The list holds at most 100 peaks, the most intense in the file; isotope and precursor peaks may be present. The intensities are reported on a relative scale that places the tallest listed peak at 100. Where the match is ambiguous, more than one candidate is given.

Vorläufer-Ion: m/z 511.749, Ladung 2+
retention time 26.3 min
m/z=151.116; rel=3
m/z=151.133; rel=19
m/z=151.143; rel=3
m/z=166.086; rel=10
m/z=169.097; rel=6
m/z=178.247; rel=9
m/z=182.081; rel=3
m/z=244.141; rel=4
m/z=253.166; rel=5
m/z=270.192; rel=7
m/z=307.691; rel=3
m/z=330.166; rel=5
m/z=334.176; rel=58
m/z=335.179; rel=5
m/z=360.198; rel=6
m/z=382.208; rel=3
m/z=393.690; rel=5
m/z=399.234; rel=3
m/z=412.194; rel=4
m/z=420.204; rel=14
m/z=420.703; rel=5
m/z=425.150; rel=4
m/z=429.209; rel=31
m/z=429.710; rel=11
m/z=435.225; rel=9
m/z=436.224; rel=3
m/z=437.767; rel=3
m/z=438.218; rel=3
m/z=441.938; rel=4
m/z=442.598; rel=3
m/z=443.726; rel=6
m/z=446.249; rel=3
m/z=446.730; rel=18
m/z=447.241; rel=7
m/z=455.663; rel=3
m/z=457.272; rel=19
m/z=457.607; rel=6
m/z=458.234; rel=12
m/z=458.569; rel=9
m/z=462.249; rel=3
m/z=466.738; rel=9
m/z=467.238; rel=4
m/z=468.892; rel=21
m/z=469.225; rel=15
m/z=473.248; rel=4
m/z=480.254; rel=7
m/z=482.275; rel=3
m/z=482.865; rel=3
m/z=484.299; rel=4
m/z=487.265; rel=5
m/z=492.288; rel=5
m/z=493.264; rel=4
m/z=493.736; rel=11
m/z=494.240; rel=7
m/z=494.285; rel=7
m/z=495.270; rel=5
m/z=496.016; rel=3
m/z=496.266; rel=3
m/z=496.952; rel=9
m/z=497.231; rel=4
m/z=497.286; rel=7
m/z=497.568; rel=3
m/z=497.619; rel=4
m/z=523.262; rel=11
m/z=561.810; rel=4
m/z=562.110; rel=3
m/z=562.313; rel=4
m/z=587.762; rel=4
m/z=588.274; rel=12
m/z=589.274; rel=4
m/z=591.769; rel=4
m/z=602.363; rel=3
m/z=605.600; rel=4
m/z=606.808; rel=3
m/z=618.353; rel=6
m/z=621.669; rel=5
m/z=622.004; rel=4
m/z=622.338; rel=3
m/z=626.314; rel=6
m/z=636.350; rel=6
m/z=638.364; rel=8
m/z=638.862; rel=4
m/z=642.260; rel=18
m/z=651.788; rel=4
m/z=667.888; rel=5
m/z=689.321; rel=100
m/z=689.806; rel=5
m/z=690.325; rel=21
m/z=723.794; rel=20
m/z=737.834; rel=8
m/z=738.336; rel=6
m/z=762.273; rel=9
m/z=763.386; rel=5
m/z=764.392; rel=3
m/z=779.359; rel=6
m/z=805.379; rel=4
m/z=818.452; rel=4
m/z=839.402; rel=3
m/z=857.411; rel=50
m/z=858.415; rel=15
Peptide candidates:
* SRTQDTPAF: 0.99
PTMs: none | Molecular formula: C43H67N13O16 | Calculated mass: 1021.4829 Da | Matched intensity: 43% | Cleavages seen: 6 of 8 | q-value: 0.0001 | Measured neutral mass: 1021.483 Da
Matched peaks: 689.32 = b6 | 334.18 = y3 | 857.41 = b8 | 429.21 = b8++ | 690.33 = b6 isotope | 858.42 = b8 isotope | 420.20 = b8-H2O++ | 588.27 = b5 | 429.71 = b8++ isotope | 166.09 = y1 | 435.23 = y4 | 779.36 = y7 | 420.70 = b8-H2O++ isotope | 393.69 = b7++ | 335.18 = y3 isotope | 473.25 = b4 | 244.14 = b2 | 589.27 = b5 isotope | 839.40 = b8-H2O | 436.22 = y4 isotope

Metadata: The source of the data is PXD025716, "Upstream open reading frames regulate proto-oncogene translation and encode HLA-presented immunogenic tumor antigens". The sample originates from Homo sapiens. Sample details: material: CD34-enriched hematopoietic progenitor cells from mobilized blood; clinical group: benign (no hematological malignancy); extract: HLA class I peptides (W6/32 immunoaffinity); method: nano-LC-MS/MS, Orbitrap Fusion Lumos, CID, positive. These are peptides measured without any protease digest. Fragmentation used: CID.